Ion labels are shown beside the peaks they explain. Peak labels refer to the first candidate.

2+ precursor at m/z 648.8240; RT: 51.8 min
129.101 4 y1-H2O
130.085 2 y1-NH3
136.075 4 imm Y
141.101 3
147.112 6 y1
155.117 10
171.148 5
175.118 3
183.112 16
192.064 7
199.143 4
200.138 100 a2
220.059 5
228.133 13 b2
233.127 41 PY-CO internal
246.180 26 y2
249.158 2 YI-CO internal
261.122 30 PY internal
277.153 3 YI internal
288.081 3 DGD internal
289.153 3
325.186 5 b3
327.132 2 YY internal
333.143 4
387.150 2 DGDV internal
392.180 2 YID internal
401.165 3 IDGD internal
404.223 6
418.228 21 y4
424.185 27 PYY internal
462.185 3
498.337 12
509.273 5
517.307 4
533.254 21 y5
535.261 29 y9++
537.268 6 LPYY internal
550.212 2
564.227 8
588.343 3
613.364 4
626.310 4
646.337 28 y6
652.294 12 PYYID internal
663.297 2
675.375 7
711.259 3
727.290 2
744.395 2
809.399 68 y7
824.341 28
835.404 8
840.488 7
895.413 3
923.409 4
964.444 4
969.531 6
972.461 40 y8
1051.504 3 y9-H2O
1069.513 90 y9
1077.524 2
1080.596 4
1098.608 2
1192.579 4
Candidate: NLPYYIDGDVK
Confidence: 99%
Other possibilities: none close
Elemental formula: C60H89N13O19
Monoisotopic mass: 1295.6398 Da
Error: -4.9 ppm
Cleavages seen: 8 of 10
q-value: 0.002
Source protein: Glutathione S-transferase class-mu 26 kDa isozyme (P08515)
Protein positions: 54-64
Taxon: Schistosoma japonicum
Precursor neutral mass: 1295.633 Da
Peptide ends: one end was not made by the enzyme

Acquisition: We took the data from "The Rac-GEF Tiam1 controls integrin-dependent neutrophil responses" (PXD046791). The biological material was derived from Mus musculus. Digestion: trypsin. Precursors were fragmented using HCD; instrument: Orbitrap Fusion Lumos.